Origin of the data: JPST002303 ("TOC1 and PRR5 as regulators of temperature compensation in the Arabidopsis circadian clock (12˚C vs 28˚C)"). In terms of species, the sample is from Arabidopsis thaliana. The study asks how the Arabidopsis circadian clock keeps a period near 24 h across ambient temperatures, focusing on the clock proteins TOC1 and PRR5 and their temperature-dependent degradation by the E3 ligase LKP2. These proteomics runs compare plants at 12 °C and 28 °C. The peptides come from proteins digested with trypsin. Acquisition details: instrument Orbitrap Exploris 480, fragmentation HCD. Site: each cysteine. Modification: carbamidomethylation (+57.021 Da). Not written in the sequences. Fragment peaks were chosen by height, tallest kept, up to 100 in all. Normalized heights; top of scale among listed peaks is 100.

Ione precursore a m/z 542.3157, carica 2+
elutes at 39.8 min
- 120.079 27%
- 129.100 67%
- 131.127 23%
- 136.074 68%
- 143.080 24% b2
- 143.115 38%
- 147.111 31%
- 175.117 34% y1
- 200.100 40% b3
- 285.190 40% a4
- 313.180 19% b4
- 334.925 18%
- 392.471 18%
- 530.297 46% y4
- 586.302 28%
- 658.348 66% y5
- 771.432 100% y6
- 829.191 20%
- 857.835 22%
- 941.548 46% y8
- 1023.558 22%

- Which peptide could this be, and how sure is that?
  AAGILQLQNR
Chance of being right: 0.99

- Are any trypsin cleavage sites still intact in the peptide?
  Missed cleavages: none.

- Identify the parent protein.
  Kinesin-like protein KIN-13B (KIN13B, Q940Y8), residues 655 to 664.